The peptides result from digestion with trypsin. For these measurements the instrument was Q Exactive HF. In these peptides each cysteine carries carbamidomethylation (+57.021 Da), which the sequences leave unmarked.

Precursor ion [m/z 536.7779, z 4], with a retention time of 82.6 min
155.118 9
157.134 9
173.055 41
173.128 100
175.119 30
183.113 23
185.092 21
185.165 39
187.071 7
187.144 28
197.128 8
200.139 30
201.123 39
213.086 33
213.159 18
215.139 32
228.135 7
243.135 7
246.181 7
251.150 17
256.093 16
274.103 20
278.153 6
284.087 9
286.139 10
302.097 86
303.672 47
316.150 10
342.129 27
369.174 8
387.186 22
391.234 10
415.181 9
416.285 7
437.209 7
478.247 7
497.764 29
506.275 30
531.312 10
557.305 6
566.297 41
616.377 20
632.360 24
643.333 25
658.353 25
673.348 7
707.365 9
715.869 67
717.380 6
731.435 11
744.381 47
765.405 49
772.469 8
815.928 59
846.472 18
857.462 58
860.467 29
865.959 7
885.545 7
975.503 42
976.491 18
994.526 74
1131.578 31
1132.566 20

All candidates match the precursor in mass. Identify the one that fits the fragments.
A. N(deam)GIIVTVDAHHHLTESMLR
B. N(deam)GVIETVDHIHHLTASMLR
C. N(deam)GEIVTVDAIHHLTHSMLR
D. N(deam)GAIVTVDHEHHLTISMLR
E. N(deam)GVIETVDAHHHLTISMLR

(C)
Matched b and y ion counts: 4 for A, 7 for B, 16 for C, 3 for D and 7 for E.

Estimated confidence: 95%
Assigned peaks: 175.119 y1, 506.275 y4, 643.333 y5, 744.381 y6, 857.462 y7, 994.526 y8, 497.764 y8(2+), 1131.578 y9, 566.297 y9(2+), 658.353 y11(2+), 715.869 y12(2+), 765.405 y13(2+), 815.928 y14(2+), 173.055 b2, 302.097 b3, 415.181 b4, 707.365 y12-NH3(2+), 284.087 b3-H2O, 1132.566 b11-H2O, 976.491 b18-H2O(2+), 274.103 a3, 387.186 a4, 173.128 internal-VT-CO, 183.113 internal-VT-H2O, 185.165 internal-IV-CO, 187.071 internal-GE, 187.144 internal-LT-CO, 197.128 internal-LT-H2O, 201.123 internal-VT, 213.159 internal-IV, 215.139 internal-LT, 243.135 internal-EI, 251.150 internal-IH, 286.139 internal-VDA, 316.150 internal-TVD